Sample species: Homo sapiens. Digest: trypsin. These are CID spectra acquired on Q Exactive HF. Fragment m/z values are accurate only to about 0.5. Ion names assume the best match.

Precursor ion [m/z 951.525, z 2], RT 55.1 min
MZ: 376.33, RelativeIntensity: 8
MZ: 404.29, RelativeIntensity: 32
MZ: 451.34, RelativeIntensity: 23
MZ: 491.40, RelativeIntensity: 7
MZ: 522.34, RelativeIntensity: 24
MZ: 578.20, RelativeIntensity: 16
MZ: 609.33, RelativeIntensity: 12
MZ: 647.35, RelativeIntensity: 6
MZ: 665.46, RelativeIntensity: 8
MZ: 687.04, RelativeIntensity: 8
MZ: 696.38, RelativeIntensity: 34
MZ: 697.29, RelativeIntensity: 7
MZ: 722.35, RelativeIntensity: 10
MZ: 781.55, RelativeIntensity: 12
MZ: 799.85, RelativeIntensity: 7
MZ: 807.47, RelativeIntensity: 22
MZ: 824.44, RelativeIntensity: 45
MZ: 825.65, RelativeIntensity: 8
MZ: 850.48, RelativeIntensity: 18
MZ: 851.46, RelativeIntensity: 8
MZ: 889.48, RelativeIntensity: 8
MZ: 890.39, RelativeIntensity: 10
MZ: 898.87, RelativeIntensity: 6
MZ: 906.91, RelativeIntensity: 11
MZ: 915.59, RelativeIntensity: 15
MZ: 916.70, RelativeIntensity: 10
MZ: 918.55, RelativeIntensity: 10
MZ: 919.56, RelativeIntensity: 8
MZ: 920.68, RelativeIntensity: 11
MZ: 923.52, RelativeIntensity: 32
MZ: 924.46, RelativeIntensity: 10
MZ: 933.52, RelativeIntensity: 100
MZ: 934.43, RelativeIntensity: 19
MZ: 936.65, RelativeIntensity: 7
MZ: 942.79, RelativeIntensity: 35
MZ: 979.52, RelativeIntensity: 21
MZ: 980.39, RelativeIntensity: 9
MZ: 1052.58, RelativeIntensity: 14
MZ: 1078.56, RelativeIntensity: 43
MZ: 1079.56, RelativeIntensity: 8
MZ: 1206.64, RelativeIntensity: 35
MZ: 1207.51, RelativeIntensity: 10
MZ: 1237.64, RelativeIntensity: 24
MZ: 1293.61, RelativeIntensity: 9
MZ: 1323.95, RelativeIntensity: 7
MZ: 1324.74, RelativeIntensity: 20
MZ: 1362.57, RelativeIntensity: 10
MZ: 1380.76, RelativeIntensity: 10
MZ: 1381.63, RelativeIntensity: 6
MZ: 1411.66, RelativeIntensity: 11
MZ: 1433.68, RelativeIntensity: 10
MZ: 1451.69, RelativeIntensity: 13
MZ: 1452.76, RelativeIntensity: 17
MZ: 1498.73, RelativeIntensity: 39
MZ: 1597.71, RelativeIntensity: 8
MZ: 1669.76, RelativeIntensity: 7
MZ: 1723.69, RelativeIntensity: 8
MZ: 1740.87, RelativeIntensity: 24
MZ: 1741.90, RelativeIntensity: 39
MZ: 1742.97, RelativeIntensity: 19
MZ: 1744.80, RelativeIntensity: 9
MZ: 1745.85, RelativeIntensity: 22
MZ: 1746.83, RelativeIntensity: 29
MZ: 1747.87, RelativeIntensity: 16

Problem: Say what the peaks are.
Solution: 376.33 is a1; 404.29 is b1; 451.34 is y1; 491.40 is b2; 522.34 is y2; 578.20 is b3; 609.33 is y3; 647.35 is b4-18; 665.46 is b4; 696.38 is y4; 697.29 is y4 iso1; 722.35 is b5; 807.47 is y5-17; 824.44 is y5; 850.48 is b6; 851.46 is b6 iso1; 923.52 is y6; 924.46 is y6 iso1; 942.79 is precursor-18^2+; 979.52 is b7; 980.39 is b7 iso1; 1052.58 is y7; 1078.56 is b8; 1079.56 is b8 iso1; 1206.64 is b9; 1207.51 is b9 iso1; 1237.64 is y9; 1293.61 is b10; 1324.74 is y10; 1362.57 is b11-18; 1380.76 is b11; 1381.63 is b11 iso1; 1411.66 is y11; 1433.68 is b12-18; 1451.69 is b12; 1498.73 is y12

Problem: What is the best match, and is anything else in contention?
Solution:
  (tmtpro)-VSSSGQEVQSSAK(tmtpro) 99%